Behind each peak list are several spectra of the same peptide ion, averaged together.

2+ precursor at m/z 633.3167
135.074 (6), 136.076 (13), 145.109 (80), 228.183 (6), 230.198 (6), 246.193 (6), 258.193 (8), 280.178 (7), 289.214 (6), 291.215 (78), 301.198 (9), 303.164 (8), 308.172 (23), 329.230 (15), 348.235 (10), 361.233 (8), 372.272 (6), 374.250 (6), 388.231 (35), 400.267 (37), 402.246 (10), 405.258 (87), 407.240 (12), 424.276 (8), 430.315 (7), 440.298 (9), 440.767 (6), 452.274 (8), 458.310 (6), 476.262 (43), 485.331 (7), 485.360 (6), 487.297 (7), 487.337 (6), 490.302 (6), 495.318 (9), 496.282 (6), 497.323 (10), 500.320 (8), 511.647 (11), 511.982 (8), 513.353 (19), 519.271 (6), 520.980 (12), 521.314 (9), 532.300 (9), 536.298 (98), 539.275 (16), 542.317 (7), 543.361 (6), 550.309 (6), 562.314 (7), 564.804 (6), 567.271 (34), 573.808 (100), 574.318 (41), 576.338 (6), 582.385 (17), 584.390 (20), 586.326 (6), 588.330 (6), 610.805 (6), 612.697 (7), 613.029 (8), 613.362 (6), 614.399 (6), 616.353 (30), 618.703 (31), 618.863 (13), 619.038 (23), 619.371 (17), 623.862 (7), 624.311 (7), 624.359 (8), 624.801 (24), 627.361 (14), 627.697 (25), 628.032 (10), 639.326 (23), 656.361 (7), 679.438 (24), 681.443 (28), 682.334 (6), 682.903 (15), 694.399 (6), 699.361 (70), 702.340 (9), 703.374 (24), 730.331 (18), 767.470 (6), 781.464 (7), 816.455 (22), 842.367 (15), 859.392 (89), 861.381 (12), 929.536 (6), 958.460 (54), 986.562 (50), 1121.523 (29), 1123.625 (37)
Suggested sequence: [iTRAQ4plex]-YVC[Carbamidomethyl]YMNK[iTRAQ4plex]
Certainty: very strong
PTMs: an iTRAQ 4-plex tag on the N-terminus, carbamidomethylation on C3 and an iTRAQ 4-plex tag on K7 | Matched intensity: 42% | Cleavages seen: 6 of 6 | Order not shown by the fragments: none
Identified fragments:
536.298  y3
859.392  y5
405.258  y2
145.109  cleaved tag
291.215  y1
699.361  y4
958.460  y6
388.231  y2-NH3
567.271  b3
624.801  prec-NH3++
308.172  b1
730.331  b4
539.275  a3
842.367  y5-NH3
136.076  immonium Y
861.381  b5
407.240  b2
702.340  a4
280.178  a1
624.311  prec-H2O++
519.271  y3-NH3
682.334  y4-NH3

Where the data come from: organism=Plasmodium falciparum. The fragments were produced by HCD.